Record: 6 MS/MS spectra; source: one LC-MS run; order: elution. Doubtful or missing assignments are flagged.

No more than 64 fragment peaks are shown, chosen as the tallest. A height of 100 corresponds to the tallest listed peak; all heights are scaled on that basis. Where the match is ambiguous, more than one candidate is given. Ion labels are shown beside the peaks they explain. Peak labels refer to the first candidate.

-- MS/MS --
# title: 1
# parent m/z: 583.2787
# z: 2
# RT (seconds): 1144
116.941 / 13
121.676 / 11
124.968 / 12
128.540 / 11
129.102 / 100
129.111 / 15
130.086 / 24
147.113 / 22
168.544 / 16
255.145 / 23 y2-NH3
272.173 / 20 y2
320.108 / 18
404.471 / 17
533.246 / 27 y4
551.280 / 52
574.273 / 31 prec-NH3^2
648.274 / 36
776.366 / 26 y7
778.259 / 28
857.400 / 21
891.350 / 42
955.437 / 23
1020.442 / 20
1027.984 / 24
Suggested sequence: KEMTAAC(cam)TPR at M+1, probability 0.80; else anything else, probability 0.20

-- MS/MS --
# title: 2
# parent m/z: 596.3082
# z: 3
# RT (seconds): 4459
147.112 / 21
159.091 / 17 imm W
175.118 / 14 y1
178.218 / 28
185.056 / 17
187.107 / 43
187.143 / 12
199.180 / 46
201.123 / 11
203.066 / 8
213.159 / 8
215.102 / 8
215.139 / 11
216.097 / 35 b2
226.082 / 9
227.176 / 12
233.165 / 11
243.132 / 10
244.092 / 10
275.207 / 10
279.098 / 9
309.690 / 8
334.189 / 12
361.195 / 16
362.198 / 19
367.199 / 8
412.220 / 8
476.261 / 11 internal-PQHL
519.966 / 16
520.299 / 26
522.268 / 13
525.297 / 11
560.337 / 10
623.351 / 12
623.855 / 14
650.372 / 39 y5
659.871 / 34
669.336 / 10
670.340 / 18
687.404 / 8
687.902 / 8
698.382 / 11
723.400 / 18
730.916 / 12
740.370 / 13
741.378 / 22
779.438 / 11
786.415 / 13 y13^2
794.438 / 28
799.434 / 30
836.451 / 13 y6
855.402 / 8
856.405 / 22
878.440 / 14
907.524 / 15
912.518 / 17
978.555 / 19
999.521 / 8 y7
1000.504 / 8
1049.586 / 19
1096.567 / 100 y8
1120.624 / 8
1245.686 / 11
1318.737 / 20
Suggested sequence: TNAGPLHPYWPQHLR, probability 0.90
Molecular formula: C83H119N25O20
Calculated mass: 1785.9063 Da
Mass error: -2.0 ppm
Protein's organism: Homo sapiens
Termini: one end was not made by the enzyme

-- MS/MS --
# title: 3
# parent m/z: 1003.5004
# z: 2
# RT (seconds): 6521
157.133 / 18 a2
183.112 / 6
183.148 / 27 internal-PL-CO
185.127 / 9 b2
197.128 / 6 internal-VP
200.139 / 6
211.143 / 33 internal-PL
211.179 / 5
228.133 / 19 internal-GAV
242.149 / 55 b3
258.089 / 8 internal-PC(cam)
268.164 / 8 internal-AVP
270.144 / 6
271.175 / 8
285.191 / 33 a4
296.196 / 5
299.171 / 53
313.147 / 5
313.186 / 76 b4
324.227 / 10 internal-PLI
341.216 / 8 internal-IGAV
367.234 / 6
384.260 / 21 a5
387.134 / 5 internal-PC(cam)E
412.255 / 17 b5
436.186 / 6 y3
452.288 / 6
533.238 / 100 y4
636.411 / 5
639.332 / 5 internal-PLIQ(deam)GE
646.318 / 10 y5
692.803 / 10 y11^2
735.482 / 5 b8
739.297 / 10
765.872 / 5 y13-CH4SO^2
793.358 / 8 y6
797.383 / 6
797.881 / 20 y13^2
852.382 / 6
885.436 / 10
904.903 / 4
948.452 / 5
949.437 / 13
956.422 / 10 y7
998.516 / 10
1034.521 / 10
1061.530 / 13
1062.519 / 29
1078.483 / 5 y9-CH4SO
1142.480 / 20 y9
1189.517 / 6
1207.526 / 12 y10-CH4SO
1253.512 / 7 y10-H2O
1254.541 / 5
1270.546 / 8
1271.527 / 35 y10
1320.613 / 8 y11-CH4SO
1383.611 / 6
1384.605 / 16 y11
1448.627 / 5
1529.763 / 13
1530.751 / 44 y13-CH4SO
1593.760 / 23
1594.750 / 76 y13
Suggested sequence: AIGAVPLIQ(deam)GEYM(ox)IPC(cam)EK, probability 0.99
Molecular formula: C89H144N20O28S2
Calculated mass: 2004.9900 Da
Mass error: -1.9 ppm
Protein's organism: Homo sapiens

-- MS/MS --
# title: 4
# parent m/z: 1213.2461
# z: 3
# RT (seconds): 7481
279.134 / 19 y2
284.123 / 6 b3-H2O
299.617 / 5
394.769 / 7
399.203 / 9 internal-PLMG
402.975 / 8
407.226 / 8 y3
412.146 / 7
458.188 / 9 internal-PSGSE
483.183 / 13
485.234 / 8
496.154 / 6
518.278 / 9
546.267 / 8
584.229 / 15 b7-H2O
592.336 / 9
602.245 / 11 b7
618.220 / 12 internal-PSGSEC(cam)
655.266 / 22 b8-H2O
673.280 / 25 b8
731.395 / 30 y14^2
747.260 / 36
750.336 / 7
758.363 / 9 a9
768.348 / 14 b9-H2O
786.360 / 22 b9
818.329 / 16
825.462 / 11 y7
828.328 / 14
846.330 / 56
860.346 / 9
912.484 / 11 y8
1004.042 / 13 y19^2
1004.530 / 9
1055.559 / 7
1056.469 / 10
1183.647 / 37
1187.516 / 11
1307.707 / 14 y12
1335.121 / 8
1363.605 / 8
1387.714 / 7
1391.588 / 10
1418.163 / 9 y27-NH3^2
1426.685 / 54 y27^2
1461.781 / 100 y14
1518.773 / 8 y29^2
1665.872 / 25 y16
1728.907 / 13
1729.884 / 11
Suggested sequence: ATEGGGEALPSGSEC(cam)EVPLMGFPGPGLQSPLHAKPY, probability 0.90
Molecular formula: C160H245N41O52S2
Calculated mass: 3636.7229 Da
Mass error: -1.8 ppm
Protein's organism: Homo sapiens
Termini: one end was not made by the enzyme

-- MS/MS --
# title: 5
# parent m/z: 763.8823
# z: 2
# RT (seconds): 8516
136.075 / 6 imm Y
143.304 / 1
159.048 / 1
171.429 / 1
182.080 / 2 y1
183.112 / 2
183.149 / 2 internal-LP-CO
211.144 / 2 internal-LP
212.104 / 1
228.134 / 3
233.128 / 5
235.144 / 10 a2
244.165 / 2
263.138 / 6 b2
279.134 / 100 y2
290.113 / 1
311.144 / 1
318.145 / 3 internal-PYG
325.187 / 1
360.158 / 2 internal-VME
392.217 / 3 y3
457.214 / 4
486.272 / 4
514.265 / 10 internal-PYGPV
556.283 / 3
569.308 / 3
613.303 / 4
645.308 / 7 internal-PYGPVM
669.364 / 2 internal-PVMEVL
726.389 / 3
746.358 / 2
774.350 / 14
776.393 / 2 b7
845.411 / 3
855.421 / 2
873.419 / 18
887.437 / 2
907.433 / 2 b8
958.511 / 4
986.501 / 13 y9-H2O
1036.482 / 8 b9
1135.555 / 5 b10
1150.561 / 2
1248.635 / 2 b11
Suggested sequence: YVPYGPVMEVLPY, probability 0.99
Molecular formula: C75H107N13O19S
Calculated mass: 1525.7527 Da
Mass error: -1.7 ppm
Protein's organism: Homo sapiens
Termini: one end was not made by the enzyme

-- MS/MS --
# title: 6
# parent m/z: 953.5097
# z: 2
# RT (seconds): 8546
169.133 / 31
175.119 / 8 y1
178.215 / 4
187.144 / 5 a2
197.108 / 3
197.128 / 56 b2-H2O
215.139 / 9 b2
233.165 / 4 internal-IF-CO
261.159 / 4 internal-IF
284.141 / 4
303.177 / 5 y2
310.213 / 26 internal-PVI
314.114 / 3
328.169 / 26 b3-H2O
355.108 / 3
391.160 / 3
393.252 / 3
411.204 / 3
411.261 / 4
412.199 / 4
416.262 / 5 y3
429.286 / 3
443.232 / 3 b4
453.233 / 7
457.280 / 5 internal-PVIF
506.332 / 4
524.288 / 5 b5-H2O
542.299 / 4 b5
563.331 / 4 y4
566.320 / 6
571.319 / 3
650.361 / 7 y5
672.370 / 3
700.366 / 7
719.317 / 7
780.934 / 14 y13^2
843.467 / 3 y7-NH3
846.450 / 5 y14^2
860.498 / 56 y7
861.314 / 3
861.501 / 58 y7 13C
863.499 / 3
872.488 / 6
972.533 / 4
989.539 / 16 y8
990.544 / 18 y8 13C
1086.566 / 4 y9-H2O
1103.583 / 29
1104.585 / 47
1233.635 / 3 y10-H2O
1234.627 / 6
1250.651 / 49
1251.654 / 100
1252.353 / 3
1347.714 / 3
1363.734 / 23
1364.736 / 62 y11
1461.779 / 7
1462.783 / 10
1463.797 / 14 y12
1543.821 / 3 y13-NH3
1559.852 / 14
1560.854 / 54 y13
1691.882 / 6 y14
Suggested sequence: ITMPVIFN(deam)EPLSFLQR, probability 0.70; else anything else, probability 0.30

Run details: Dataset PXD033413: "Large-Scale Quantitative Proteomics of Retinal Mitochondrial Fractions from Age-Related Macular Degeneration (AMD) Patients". The sample was prepared from Homo sapiens. Experimental condition: material: retinal pigment epithelium, organelle-enriched fraction; clinical group: early AMD (Minnesota Grading System stage 2). Proteolytic enzyme: trypsin. Acquired on Orbitrap Fusion Lumos.